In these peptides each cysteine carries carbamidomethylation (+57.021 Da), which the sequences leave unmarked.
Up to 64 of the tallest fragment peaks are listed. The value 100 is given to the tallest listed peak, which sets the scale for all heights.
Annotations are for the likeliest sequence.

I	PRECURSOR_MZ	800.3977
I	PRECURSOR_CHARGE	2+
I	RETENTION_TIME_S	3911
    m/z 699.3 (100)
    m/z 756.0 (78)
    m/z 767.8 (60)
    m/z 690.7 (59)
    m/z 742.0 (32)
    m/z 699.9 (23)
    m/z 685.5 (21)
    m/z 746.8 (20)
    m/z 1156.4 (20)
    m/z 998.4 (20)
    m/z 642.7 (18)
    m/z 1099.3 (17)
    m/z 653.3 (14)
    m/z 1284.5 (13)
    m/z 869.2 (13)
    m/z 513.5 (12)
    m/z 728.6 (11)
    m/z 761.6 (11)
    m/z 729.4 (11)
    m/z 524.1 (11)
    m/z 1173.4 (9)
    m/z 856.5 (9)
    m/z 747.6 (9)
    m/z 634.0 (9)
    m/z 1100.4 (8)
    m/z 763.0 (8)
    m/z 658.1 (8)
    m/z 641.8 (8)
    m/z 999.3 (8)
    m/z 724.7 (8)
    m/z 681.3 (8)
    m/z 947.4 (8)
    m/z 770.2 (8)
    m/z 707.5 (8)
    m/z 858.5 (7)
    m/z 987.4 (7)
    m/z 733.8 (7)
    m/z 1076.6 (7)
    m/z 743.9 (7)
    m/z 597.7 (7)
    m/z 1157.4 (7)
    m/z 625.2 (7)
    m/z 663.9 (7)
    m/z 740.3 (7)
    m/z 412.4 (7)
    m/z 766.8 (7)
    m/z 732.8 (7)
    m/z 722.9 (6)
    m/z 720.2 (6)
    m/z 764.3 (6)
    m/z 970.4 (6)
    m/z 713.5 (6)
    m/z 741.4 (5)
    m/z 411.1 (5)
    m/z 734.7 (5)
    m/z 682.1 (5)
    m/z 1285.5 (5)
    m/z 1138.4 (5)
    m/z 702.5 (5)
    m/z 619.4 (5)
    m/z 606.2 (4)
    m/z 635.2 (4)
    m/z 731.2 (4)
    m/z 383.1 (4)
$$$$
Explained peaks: a4 = 383.1; b4 = 411.1; b5 = 524.1; a6 = 625.2; b12^2 = 642.7; b6 = 653.3; y12^2 = 663.9; b13^2 = 699.3; y13^2 = 707.5; b7 = 740.3; b14^2 = 756.0; b8 = 869.2; y9 = 947.4; a9 = 970.4; b9 = 998.4; b9 13C = 999.3; y10 = 1076.6; b10 = 1099.3; b10 13C = 1100.4; b11-H2O = 1138.4; b11 = 1156.4; b11 13C = 1157.4; b12 = 1284.5; b12 13C = 1285.5
Proposed sequence: DASHLESEETGKLIA
P(correct): 99%
Close rivals: none in contention
Precursor error: +1.3 ppm
Backbone bonds with an ion: 13 of 14
Protein match: Probable phosphatase C1687.21 (SPAC1687.21, O94461)
Protein's organism: Schizosaccharomyces pombe
Residues the ladder does not order: D1-A2

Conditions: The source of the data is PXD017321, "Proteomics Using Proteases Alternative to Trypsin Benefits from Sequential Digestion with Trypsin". Organism(s): Schizosaccharomyces pombe OY26. Recorded for this sample: strain: oy26; material: whole cell lysate; extract: in-gel digest with AspN. The proteins were cleaved with Asp-N. Instrument = LTQ Orbitrap Elite; fragmentation = CID. Low-resolution MS/MS; allow 0.5 m/z on fragment masses.